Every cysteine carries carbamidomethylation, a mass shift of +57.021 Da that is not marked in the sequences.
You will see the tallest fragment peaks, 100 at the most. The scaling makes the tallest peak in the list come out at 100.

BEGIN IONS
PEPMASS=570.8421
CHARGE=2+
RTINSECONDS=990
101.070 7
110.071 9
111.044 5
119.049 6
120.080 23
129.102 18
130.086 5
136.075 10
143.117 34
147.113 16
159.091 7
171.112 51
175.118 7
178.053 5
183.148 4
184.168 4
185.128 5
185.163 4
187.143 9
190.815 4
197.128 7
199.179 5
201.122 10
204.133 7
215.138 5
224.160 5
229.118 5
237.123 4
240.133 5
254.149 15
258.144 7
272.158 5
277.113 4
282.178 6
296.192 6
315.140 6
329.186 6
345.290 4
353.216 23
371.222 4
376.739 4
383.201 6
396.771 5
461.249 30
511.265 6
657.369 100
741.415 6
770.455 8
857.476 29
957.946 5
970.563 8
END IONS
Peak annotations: y1+ +K 147.113 | y3+ +WQ 461.249 | y5+ +PV 657.369 | y5++ 329.186 | y6+ +I 770.455 | y7+ +S 857.476 | y8+ +L 970.563 | b2+ +VA 171.112 | b4+ +LS 371.222 | y1-H2O+ 129.102 | y1-NH3+ 130.086 | y2-NH3+ 258.144 | b4-H2O+ 353.216 | a2+ 143.117 | internal AL 185.128 | internal PV 197.128 | internal LS 201.122 | internal ALS-H2O 254.149 | internal ALS 272.158 | internal WQ 315.140 | internal PVWQ 511.265 | Q immonium 101.070 | W immonium 159.091
Possible peptides:
  VALSIPVWQK, probability 0.99
Theoretical neutral mass: 1139.6703 Da
Share of listed intensity explained: 70%
Bonds covered: 6 of 9
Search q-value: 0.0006
Protein: Eukaryotic translation initiation factor 3 subunit C (eif3C, Q54X97)
Protein positions: 380-389
Measured neutral mass: 1139.670 Da

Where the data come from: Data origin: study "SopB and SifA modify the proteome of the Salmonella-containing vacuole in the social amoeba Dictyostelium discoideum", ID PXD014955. The study's record names Dictyostelium discoideum and Salmonella enterica subsp. enterica serovar Typhimurium str. 14028S. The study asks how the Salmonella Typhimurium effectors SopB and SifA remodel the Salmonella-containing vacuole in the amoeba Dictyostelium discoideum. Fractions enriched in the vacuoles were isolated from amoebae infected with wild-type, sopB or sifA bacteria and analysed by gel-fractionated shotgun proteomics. The sample: fraction: gel slice 2. Digested with trypsin. Mass spectrometer Q Exactive, fragmentation HCD.